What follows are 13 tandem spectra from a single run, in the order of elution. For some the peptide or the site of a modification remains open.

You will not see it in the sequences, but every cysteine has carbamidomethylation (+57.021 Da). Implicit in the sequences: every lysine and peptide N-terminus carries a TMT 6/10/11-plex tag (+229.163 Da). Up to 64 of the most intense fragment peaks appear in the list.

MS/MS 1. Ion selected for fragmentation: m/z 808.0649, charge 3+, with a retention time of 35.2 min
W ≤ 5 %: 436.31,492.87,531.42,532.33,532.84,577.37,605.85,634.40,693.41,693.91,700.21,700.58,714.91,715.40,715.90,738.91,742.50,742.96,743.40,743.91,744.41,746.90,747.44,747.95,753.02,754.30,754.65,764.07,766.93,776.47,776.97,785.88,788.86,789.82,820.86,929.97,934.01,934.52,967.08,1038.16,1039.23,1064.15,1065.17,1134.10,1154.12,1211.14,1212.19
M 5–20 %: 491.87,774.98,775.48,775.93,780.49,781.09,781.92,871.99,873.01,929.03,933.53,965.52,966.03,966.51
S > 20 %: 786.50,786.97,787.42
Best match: RGPP(+15.99)GAPGEM(+15.99)GPQGPPGEP(+15.99)GFR
Posterior probability: 0.35
Competing matches: RGPP(+15.99)GAP(+15.99)GEMGPQGPPGEP(+15.99)GFR [0.20]
The fragments leave the site open.
Matched peaks, taking the likeliest candidate: 491.87 [y4]; 492.87 [y4 isotope]; 774.98 [y7]; 775.93 [b14++]; 781.09 [b6]; 781.92 [b6 isotope]; 871.99 [y8]; 873.01 [y8 isotope]; 929.03 [y9]; 929.97 [y9 isotope]; 966.03 [b18++]

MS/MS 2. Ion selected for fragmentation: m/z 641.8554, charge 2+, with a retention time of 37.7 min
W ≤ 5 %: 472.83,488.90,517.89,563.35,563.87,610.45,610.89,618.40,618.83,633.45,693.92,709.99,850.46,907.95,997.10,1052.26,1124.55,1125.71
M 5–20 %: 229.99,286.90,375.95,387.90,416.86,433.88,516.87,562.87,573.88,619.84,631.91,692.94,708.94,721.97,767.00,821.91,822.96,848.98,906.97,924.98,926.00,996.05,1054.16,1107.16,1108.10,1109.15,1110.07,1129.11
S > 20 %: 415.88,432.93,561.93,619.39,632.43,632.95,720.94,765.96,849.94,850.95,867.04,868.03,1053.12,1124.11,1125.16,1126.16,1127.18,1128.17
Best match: GETGFQ(+0.98)GK
Posterior probability: 0.99
Error: -0.6 ppm
Matched peaks: 286.90 [b1]; 375.95 [y1]; 387.90 [a2]; 415.88 [b2]; 416.86 [b2 isotope]; 432.93 [y2]; 488.90 [a3]; 516.87 [b3]; 517.89 [b3 isotope]; 561.93 [y3]; 573.88 [b4]; 632.43 [parent-H2O++]; 708.94 [y4]; 709.99 [y4 isotope]; 720.94 [b5]; 721.97 [b5 isotope]; 765.96 [y5]; 767.00 [y5 isotope]; 848.98 [y6-H2O]; 849.94 [b6]; 867.04 [y6]; 868.03 [y6 isotope]; 906.97 [b7]; 907.95 [b7 isotope]; 996.05 [y7]; 997.10 [y7 isotope]

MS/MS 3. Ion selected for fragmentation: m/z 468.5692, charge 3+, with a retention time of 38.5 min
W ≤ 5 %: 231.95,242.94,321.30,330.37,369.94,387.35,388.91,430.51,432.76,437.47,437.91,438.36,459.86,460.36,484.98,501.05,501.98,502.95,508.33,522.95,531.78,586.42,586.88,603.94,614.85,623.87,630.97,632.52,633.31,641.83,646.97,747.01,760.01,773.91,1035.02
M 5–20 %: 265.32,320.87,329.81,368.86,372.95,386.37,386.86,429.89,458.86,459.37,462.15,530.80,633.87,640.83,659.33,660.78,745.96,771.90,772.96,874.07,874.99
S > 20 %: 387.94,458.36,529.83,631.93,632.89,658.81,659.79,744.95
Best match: SAPFIECHGR(+0.98)
Posterior probability: 0.75
Matched peaks: 320.87 [y5-H2O++]; 329.81 [y5++]; 386.37 [y6++]; 387.94 [b2]; 388.91 [b2 isotope]; 484.98 [b3]; 529.83 [y4]; 530.80 [y4 isotope]; 631.93 [b4]; 658.81 [y5]; 744.95 [b5]; 745.96 [b5 isotope]; 771.90 [y6]; 772.96 [y6 isotope]; 874.07 [b6]; 874.99 [b6 isotope]

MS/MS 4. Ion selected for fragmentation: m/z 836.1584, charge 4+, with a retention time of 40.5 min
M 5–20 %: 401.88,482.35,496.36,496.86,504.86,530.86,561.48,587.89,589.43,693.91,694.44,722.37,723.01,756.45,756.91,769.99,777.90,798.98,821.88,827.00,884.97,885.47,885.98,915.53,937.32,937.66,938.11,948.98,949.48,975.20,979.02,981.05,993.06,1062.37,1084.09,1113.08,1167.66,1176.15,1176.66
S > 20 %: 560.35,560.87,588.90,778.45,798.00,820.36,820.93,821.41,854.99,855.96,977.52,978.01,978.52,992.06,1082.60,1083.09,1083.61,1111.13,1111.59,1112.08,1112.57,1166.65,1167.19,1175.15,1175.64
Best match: no peptide assigned

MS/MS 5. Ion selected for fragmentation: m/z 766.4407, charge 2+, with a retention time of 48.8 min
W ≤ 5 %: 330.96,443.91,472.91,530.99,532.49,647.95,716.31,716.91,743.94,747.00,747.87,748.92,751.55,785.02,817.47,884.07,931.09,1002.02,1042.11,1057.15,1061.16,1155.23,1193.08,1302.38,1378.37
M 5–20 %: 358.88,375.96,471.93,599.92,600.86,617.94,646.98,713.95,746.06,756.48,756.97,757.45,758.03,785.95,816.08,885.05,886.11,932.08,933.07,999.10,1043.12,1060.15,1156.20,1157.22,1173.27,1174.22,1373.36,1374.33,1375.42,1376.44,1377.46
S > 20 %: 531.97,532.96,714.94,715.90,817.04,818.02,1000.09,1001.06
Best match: EIQN(+0.98)AVN(+0.98)GVK
Posterior probability: 0.95
Error: +0.6 ppm
Source protein: Clusterin (CLU, P10909)
Matched peaks: 330.96 [a1]; 358.88 [b1 or y1-NH3]; 375.96 [y1]; 443.91 [a2]; 471.93 [b2]; 472.91 [b2 isotope]; 531.97 [y3]; 599.92 [b3]; 600.86 [b3 isotope]; 646.98 [y4]; 647.95 [y4 isotope]; 714.94 [b4]; 715.90 [b4 isotope]; 746.06 [y5]; 747.00 [y5 isotope]; 756.97 [parent-H2O++]; 785.95 [b5]; 817.04 [y6]; 885.05 [b6]; 886.11 [b6 isotope]; 932.08 [y7]; 933.07 [y7 isotope]; 1000.09 [b7]; 1001.06 [b7 isotope]; 1043.12 [y8-NH3]; 1057.15 [b8]; 1060.15 [y8]; 1061.16 [y8 isotope]; 1155.23 [y9-H2O]; 1156.20 [b9]; 1157.22 [b9 isotope]; 1173.27 [y9]; 1174.22 [y9 isotope]

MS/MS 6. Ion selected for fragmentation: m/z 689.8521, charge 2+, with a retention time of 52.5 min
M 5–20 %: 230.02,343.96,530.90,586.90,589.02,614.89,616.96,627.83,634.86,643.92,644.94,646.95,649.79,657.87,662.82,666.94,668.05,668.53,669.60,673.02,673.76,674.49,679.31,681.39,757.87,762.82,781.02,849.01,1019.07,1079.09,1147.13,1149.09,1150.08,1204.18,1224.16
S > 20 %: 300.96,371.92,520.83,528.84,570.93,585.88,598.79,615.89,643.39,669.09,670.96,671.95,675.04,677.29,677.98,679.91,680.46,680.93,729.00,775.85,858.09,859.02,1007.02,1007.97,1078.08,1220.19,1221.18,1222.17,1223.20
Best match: AAPFLECQ(+0.98)GR
Posterior probability: 0.95
Error: -1.3 ppm
Source protein: Collagen alpha-4(IV) chain (COL4A4, P53420)
Matched peaks: 300.96 [b1]; 343.96 [a2]; 371.92 [b2]; 520.83 [y4]; 615.89 [b4]; 616.96 [b4 isotope]; 649.79 [y5]; 680.46 [parent-H2O++]; 729.00 [b5]; 858.09 [b6]; 859.02 [b6 isotope]; 1007.02 [y8]; 1007.97 [y8 isotope]; 1078.08 [y9]; 1079.09 [y9 isotope]; 1147.13 [b8]; 1204.18 [b9]

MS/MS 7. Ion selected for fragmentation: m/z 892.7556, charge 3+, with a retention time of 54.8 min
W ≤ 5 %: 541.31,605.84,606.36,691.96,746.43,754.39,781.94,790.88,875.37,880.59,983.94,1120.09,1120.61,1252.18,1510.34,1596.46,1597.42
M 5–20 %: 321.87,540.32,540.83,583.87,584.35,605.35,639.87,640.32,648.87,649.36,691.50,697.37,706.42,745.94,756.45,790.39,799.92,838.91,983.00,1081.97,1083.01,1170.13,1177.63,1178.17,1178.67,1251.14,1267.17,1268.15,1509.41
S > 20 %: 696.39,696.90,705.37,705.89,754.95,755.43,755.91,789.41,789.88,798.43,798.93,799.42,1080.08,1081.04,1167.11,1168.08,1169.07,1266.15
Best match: HTAAGDEGGGQSLVSPGSCLEDFR
Posterior probability: 0.99
Error: +0.0 ppm
Source protein: Collagen alpha-2(IV) chain (COL4A2, P08572)
Matched peaks: 321.87 [y2]; 584.35 [y10++]; 605.35 [b11++]; 639.87 [b12-H2O++]; 649.36 [b12++]; 696.90 [b13-H2O++ or b13-NH3++]; 705.37 [b13++]; 754.95 [b14++]; 781.94 [b6]; 789.88 [b15-H2O++]; 798.43 [b15++]; 983.00 [y8]; 983.94 [y8 isotope]; 1080.08 [y9]; 1081.04 [y9 isotope]; 1120.09 [b21++]; 1167.11 [y10]; 1168.08 [y10 isotope]; 1177.63 [b22++]; 1251.14 [b23++]; 1266.15 [y11]; 1267.17 [y11 isotope]; 1509.41 [b14]; 1510.34 [b14 isotope]; 1596.46 [b15]; 1597.42 [b15 isotope]

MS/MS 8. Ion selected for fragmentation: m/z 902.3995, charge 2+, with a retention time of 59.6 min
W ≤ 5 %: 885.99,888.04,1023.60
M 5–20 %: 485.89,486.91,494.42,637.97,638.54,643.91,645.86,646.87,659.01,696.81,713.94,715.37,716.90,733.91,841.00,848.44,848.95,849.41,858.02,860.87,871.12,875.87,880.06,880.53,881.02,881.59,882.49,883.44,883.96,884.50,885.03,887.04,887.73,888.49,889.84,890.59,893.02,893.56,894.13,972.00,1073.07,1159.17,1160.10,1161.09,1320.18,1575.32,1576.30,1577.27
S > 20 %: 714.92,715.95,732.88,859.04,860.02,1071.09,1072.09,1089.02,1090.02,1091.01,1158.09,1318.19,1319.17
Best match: DDPSAPCVSCPCPL
Posterior probability: 0.95
Error: +0.2 ppm
Source protein: Laminin subunit alpha-5 (LAMA5, O15230)
Matched peaks: 485.89 [y4]; 486.91 [y4 isotope]; 643.91 [b4]; 645.86 [y5]; 646.87 [y5 isotope]; 714.92 [b5]; 732.88 [y6]; 733.91 [y6 isotope]; 893.02 [parent-H2O++]; 972.00 [b7]; 1071.09 [b8]; 1072.09 [b8 isotope]; 1089.02 [y9]; 1090.02 [y9 isotope]; 1158.09 [b9]; 1159.17 [b9 isotope]; 1160.10 [y10]; 1161.09 [y10 isotope]; 1318.19 [b10]; 1319.17 [b10 isotope]; 1575.32 [b12]; 1576.30 [b12 isotope]

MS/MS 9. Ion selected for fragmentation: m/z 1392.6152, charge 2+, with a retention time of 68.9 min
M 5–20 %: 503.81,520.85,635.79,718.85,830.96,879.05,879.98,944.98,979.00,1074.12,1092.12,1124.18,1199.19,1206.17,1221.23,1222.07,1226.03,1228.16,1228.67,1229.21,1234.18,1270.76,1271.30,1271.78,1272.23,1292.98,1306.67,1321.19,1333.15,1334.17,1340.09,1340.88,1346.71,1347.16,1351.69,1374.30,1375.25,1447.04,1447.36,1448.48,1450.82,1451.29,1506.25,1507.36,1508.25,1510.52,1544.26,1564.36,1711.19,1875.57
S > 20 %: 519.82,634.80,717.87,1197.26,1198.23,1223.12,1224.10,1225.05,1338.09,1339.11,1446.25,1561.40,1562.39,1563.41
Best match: NCVDINECVLN(+0.98)SLLCDN(+0.98)GQCR
Posterior probability: 0.90
Competing matches: NCVDINECVLN(+0.98)SLLCDNGQ(+0.98)CR [0.05]
The fragments leave the site open.
Error: -1.0 ppm
Source protein: Fibrillin-1 (FBN1, P35555)
Matched peaks, taking the likeliest candidate: 503.81 [b2]; 519.82 [y4]; 520.85 [y4 isotope]; 634.80 [y5]; 635.79 [y5 isotope]; 717.87 [b4]; 718.85 [b4 isotope]; 830.96 [b5]; 944.98 [b6]; 1074.12 [b7]; 1223.12 [y10]; 1224.10 [y10 isotope]; 1234.18 [b8]; 1321.19 [y11-NH3]; 1333.15 [b9]; 1334.17 [b9 isotope]; 1338.09 [y11]; 1339.11 [y11 isotope]; 1446.25 [b10]; 1451.29 [y12]; 1544.26 [b11-NH3]; 1561.40 [b11]; 1562.39 [b11 isotope]

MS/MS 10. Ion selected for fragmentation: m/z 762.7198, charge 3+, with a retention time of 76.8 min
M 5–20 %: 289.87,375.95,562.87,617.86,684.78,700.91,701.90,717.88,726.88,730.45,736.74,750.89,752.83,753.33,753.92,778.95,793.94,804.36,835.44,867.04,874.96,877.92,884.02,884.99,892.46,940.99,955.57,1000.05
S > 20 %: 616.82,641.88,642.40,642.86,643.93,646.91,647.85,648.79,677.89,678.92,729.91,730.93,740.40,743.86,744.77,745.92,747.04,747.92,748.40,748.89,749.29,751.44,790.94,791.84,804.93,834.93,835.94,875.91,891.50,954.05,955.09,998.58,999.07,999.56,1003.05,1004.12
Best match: AFDDIPN(+0.98)SELSHLIVDDR
Posterior probability: 0.85
Error: -0.1 ppm
Source protein: Carbohydrate sulfotransferase 12 (CHST12, Q9NRB3)
Matched peaks: 289.87 [y2]; 562.87 [b3]; 641.88 [y11++]; 677.89 [b4]; 678.92 [b4 isotope]; 747.92 [y13++]; 790.94 [b5]; 791.84 [b5 isotope]; 804.93 [y14++]; 835.44 [b13++]; 867.04 [y7]; 954.05 [y8]; 999.07 [b16++]; 1003.05 [b7]

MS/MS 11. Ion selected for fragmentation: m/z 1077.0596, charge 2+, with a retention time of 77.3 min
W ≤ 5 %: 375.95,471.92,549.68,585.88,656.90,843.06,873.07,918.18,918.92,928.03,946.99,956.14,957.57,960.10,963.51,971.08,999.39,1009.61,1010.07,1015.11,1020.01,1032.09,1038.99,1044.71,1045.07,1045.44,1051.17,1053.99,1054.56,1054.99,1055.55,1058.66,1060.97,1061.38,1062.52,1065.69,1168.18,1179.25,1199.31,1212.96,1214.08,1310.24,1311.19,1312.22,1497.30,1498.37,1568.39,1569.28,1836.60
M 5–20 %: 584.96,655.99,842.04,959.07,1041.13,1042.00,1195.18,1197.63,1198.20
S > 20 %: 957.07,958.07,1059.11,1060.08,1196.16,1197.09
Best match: ELLAWDPPQ(+0.98)ELQADAAR
Posterior probability: 0.60
Competing matches: ELLAWDPPQELQ(+0.98)ADAAR [0.25]
The fragments leave the site open.
Source protein: Serine protease 56 (PRSS56, P0CW18)
Matched peaks, taking the likeliest candidate: 471.92 [b2]; 584.96 [b3]; 585.88 [b3 isotope]; 655.99 [b4]; 656.90 [b4 isotope]; 842.04 [b5]; 843.06 [b5 isotope]; 873.07 [y8]; 957.07 [b6]; 1179.25 [y11-NH3]; 1196.16 [y11]; 1197.09 [y11 isotope]; 1311.19 [y12]; 1312.22 [y12 isotope]; 1497.30 [y13]; 1498.37 [y13 isotope]; 1568.39 [y14]; 1569.28 [y14 isotope]; 1836.60 [b14]

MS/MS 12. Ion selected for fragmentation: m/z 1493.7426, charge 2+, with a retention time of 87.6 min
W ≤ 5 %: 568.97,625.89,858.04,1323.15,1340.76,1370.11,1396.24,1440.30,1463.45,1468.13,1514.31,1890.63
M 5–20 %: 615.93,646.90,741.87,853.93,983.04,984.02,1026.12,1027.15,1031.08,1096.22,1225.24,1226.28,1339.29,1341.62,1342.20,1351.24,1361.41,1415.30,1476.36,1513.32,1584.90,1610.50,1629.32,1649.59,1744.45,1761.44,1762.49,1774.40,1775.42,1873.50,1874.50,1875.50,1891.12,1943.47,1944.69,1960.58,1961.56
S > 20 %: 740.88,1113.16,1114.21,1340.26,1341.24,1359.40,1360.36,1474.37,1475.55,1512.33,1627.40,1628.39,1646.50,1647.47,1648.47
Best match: GPGQGDLELEDGDDFVSPALELSGALR
Posterior probability: 0.99
Error: -2.1 ppm
Source protein: Nidogen-1 (NID1, P14543)
Matched peaks: 568.97 [b4]; 615.93 [y6]; 625.89 [b5]; 740.88 [b6]; 741.87 [b6 isotope]; 858.04 [y8]; 983.04 [b8]; 984.02 [b8 isotope]; 1026.12 [y10]; 1027.15 [y10 isotope]; 1096.22 [b9]; 1113.16 [y11]; 1114.21 [y11 isotope]; 1225.24 [b10]; 1323.15 [b11-NH3]; 1340.26 [b11]; 1359.40 [y13]; 1360.36 [y13 isotope]; 1474.37 [y14]; 1475.55 [y14 isotope]; 1512.33 [b13]; 1513.32 [b13 isotope]; 1627.40 [b14]; 1628.39 [b14 isotope]; 1646.50 [y16]; 1647.47 [y16 isotope]; 1744.45 [y17-NH3]; 1761.44 [y17]; 1762.49 [y17 isotope]; 1774.40 [b15]; 1775.42 [b15 isotope]; 1873.50 [b16]; 1874.50 [b16 isotope]; 1890.63 [y18]; 1943.47 [b17-NH3]; 1960.58 [b17]; 1961.56 [b17 isotope]

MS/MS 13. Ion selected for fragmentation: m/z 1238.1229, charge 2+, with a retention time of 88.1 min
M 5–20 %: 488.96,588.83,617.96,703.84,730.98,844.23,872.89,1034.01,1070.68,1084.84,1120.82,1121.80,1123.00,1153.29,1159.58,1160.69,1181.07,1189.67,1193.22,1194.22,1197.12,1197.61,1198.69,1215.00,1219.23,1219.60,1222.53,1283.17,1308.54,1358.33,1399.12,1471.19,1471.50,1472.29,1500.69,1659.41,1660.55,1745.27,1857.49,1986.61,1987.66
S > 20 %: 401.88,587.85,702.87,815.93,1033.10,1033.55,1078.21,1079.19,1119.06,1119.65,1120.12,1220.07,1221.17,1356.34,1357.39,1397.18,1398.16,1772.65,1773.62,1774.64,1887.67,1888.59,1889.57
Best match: GN(+0.98)AN(+0.98)DIGMDYDYALLELK
Posterior probability: 0.95
Error: +0.8 ppm
Source protein: Serine protease 23 (PRSS23, O95084)
Matched peaks: 401.88 [b2]; 488.96 [y2]; 587.85 [b4]; 588.83 [b4 isotope]; 617.96 [y3]; 702.87 [b5]; 703.84 [b5 isotope]; 815.93 [b6]; 844.23 [y5]; 1078.21 [y7]; 1079.19 [y7 isotope]; 1119.06 [b9]; 1193.22 [y8]; 1194.22 [y8 isotope]; 1356.34 [y9]; 1357.39 [y9 isotope]; 1397.18 [b11]; 1398.16 [b11 isotope]; 1471.50 [y10]; 1659.41 [y12]; 1660.55 [y12 isotope]; 1772.65 [y13]; 1773.62 [y13 isotope]; 1857.49 [b15]; 1887.67 [y14]; 1888.59 [y14 isotope]; 1986.61 [b16]; 1987.66 [b16 isotope]

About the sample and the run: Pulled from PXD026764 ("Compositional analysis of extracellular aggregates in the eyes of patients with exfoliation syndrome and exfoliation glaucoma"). Material from Homo sapiens was analysed. Lens capsule and aqueous humor from cataract surgery patients with exfoliation syndrome or exfoliation glaucoma were compared with cataract controls using TMT proteomics. The aim was to define the composition of exfoliation material and find biomarkers. Enzyme: trypsin. Acquisition details: instrument Orbitrap Fusion, fragmentation CID. Expect fragment mass errors of up to 0.5 m/z.